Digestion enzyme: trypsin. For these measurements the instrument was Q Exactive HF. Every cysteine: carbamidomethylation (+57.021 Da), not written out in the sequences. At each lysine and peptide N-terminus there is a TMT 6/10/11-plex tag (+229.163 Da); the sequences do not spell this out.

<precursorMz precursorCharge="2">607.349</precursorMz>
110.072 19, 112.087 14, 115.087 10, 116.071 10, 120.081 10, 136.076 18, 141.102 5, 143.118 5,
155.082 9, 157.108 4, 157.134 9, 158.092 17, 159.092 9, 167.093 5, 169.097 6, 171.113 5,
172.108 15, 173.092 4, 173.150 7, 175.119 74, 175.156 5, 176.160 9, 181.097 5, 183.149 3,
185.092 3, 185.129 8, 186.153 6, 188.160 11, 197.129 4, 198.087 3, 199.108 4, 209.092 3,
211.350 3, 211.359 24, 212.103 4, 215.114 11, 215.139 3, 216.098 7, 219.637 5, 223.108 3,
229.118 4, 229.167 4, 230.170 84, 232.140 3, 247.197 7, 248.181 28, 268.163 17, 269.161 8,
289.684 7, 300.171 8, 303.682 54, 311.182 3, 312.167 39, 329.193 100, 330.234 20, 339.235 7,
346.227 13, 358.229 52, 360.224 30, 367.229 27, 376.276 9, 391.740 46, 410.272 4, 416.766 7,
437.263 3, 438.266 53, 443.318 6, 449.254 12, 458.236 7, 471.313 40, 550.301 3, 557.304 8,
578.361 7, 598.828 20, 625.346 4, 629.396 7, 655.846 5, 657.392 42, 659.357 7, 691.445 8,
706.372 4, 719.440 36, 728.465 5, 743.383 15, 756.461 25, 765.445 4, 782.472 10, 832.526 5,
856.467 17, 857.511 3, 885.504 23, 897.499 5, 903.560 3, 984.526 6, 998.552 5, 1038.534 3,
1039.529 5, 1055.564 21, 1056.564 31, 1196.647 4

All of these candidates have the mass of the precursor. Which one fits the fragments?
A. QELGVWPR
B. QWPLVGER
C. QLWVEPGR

Answer: C
Matched b and y fragment ions: 3 for A, 3 for B and 12 for C.

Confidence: almost certain
Marked peaks: 329.193 = y3 | 230.170 = cleaved tag | 175.119 = y1 | 358.229 = b1 | 657.392 = b3 | 471.313 = b2 | 312.167 = y3-17 | 756.461 = b4 | 885.504 = b5 | 330.234 = a1 | 158.092 = y1-17 | 856.467 = y7 | 743.383 = y6 | 112.087 = immonium R-17 | 215.114 = y2-17 | 159.092 = immonium W | 557.304 = y5 | 629.396 = a3 | 458.236 = y4 | 443.318 = a2 | 728.465 = a4 | 157.108 = y1-18 | 857.511 = a5 | 232.140 = y2 | 311.182 = y3-18